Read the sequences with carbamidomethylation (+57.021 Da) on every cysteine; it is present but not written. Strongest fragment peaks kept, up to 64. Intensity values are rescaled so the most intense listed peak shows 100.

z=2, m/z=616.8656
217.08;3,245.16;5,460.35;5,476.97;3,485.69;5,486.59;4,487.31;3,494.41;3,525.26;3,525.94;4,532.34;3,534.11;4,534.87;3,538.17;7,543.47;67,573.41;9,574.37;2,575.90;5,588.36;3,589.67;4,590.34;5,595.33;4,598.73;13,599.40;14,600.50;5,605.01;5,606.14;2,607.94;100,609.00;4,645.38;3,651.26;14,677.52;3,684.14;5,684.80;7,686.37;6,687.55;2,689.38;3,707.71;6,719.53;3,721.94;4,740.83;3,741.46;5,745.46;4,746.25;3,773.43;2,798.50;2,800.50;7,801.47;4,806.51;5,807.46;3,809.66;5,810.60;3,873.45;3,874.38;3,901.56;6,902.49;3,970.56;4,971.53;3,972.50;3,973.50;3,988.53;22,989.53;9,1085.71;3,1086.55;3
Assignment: FPSTNLLTVLK [low, 50%]; or FPSTNILTVLK [low, 50%]
Leucine and isoleucine cannot be told apart here.
Fragment assignments for the first candidate: parent-H2O^2 at 607.94, y10^2 at 543.47, y9 at 988.53, y5 at 573.41, y9 13C at 989.53, y7 at 800.50, y8 at 901.56, y4 at 460.35, b2 at 245.16, y9-H2O at 970.56, a7 at 745.46, y7 13C at 801.47, b10 at 1086.55, b9 at 973.50, a2 at 217.08, y8 13C at 902.49, y10 at 1085.71, b7 at 773.43, y5 13C at 574.37

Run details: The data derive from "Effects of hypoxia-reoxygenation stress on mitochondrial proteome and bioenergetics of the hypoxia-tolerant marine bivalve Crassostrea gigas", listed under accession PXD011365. Source species: Magallana gigas. Experimental condition: material: gill mitochondria; extract: phosphoprotein-enriched mitochondrial proteins. Enzyme used for proteolysis: trypsin. MS2 resolution: low (0.5 m/z tolerance).